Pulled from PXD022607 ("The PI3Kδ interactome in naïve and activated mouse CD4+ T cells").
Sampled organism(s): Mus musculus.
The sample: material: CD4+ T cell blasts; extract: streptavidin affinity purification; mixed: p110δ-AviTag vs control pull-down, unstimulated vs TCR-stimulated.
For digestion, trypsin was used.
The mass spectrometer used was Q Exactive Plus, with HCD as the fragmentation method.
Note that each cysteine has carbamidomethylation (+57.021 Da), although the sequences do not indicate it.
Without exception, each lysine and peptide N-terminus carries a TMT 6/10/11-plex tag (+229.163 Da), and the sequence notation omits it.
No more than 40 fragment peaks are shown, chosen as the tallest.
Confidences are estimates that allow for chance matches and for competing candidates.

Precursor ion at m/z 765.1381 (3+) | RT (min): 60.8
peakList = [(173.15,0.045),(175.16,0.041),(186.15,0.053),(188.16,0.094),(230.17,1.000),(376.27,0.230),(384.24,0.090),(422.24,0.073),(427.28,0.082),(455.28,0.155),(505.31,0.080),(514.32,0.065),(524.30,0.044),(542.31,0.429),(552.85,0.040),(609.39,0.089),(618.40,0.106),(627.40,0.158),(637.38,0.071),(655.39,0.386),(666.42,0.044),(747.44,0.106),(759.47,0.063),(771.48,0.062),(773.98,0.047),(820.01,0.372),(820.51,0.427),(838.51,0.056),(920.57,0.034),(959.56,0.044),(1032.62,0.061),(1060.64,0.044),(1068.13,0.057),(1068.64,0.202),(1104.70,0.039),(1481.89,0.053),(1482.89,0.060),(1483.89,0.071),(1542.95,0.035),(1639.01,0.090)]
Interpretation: PGASLPPLNLKELEK
Reliability: secure, 99%
Formula: C97[13C]12H184N21[15N]3O28
Monoisotopic mass: 2292.4026 Da
Precursor error: -4.4 ppm
Bond coverage: 12 of 14
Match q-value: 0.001
Neutral mass: 2292.392 Da
Explained peaks:
230.17 whole tag
542.31 b4
820.51 y10^2+ iso1
655.39 b5
820.01 y10^2+
376.27 y1
627.40 a5
455.28 b3
618.40 y3
747.44 y4
1639.01 y10
384.24 b2
609.39 y6^2+
427.28 a3
505.31 y2
422.24 internal PPLN
637.38 b5-H2O
514.32 a4
759.47 parent-NH3^3+
771.48 y9^2+
838.51 b12^2+
773.98 b11^2+
959.56 b14^2+
666.42 y7^2+
524.30 b4-H2O
552.85 y5^2+
1104.70 y5